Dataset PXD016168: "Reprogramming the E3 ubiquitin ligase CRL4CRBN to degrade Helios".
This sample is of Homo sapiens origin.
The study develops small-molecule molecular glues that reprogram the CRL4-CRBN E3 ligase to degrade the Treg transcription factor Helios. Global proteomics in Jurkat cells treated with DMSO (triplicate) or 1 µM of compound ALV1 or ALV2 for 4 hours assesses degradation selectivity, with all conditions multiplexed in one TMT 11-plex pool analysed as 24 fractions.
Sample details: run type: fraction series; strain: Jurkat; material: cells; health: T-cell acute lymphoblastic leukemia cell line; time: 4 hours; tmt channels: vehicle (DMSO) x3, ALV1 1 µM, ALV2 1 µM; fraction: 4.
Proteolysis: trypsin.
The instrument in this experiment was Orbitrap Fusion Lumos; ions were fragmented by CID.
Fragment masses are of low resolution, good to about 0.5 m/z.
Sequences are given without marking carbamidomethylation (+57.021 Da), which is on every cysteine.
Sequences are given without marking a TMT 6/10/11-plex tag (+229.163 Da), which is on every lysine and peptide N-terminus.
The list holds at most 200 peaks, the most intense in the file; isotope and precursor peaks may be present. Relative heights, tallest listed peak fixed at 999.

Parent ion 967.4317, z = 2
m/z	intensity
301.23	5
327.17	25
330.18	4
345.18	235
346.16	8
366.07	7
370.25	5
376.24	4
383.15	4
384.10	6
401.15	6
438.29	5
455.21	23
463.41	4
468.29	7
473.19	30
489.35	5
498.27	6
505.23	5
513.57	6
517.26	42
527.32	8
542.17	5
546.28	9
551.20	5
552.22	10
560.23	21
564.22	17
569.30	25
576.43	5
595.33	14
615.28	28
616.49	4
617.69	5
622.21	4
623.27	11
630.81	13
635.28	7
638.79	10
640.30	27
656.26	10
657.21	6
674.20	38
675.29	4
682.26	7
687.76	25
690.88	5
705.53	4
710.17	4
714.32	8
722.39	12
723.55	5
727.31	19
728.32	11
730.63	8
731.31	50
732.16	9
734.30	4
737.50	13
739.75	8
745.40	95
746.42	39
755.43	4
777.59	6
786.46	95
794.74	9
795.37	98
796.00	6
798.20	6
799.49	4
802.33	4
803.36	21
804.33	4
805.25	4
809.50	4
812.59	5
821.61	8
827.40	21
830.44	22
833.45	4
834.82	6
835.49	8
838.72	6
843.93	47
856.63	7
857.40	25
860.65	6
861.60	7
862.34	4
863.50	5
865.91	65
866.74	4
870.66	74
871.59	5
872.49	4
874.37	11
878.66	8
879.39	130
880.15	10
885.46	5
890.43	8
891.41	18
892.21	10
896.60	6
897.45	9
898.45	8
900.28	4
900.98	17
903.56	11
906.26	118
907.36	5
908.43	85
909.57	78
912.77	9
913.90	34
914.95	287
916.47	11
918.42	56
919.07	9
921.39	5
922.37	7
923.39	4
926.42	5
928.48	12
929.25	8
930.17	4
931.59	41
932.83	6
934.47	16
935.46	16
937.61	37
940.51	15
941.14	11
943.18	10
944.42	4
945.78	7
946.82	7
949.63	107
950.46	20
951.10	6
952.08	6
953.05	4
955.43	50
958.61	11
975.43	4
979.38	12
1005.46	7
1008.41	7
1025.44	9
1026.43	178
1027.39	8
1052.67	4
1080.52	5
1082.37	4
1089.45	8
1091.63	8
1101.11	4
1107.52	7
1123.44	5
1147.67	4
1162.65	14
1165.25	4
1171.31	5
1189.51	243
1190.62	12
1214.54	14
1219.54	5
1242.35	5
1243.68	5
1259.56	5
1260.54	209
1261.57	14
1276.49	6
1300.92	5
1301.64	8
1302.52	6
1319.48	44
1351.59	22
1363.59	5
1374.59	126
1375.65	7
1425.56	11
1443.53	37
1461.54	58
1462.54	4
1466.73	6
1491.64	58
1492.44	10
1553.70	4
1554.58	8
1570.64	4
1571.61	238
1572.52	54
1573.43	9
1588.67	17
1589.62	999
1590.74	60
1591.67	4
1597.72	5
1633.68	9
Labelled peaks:
* 345.18 = y4
* 473.19 = y5 +Q
* 560.23 = y6 +S
* 674.20 = y7 +N
* 745.40 = y8 +A
* 908.43 = y9 +Y
* 1319.48 = y13
* 615.28 = b3 +AS[Phospho]F
* 827.40 = b5 +PD
* 955.43 = b6 +Q
* 1026.43 = b7 +A
* 1189.51 = b8 +Y
* 1260.54 = b9 +A
* 1374.59 = b10 +N
* 1461.54 = b11 +S
* 1589.62 = b12 +Q
* 327.17 = y4-H2O
* 455.21 = y5-H2O
* 370.25 = b2-H3PO4
* 517.26 = b3-H3PO4
* 857.40 = b6-H3PO4
* 928.48 = b7-H3PO4
* 1443.53 = b11-H2O
* 1491.64 = b12-H3PO4
* 1571.61 = b12-H2O
* 675.29 = y7 isotope
* 746.42 = y8 isotope
* 1027.39 = b7 isotope
* 1190.62 = b8 isotope
* 1261.57 = b9 isotope
* 1375.65 = b10 isotope
* 1462.54 = b11 isotope
* 1572.52 = b12-H2O isotope
* 1590.74 = b12 isotope
Putative peptide: AS[Phospho]FPDQAYANSQPAAS, good, 95%
Mods: phosphorylation on S2
Elemental formula: C78[13C]4H122N20[15N]O31P
Calculated mass: 1932.8458 Da
Share of listed intensity explained: 55%
Bond coverage: 9 of 15
From protein: Signaling threshold-regulating transmembrane adapter 1 (SIT1, Q9Y3P8)
Taxon: Homo sapiens
Order not shown by the fragments: A1-F3, P4-D5, P13-S16